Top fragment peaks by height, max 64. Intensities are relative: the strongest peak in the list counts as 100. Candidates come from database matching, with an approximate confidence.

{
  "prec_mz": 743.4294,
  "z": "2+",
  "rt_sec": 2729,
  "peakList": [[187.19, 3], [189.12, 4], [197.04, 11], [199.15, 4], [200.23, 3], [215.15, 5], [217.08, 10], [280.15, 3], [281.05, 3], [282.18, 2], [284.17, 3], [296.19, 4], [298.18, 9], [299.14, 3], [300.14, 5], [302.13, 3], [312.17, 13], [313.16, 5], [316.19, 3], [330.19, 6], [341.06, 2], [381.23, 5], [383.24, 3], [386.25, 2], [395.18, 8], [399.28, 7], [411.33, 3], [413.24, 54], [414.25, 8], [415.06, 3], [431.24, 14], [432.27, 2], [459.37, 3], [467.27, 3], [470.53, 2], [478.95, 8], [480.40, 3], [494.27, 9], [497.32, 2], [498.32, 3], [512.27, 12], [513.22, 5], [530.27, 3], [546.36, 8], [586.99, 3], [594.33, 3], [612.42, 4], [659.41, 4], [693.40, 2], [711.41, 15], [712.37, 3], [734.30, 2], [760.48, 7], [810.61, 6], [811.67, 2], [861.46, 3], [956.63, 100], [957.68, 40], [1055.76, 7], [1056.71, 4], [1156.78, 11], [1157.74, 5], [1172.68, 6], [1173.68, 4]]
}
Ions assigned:
y4: 459.37
y5: 546.36
y6: 659.41
y7: 760.48
y9: 956.63
y9++: 478.95
y10: 1055.76
y11: 1156.78
b2: 217.08
b3: 330.19
b4: 431.24
b5: 530.27
b2-H2O: 199.15
b3-H2O: 312.17
b4-H2O: 413.24
b5-H2O: 512.27
a2: 189.12
a3: 302.13
b4-H2O 13C: 414.25
b4 13C: 432.27
b5-H2O 13C: 513.22
y9 13C: 957.68
y10 13C: 1056.71
y11 13C: 1157.74
Top candidate: DTITVPVTLSNVVK
Reliability: 0.99
Not ruled out: nothing close
Modified residues: none | Share of listed intensity explained: 66% | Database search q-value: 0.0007 | Protein match: Cellulosome anchoring protein cohesin region (Ccel_0728, B8I7V0) | Location: 1420-1433 | Species: Ruminiclostridium cellulolyticum | Observed mass: 1484.844 Da | Order not shown by the fragments: D1-T2, P6-V7, N11-K14

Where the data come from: Digestion was done with trypsin. Tandem mass spectra were obtained on LTQ Orbitrap Elite by means of HCD fragmentation. Fragment m/z values are accurate only to about 0.5.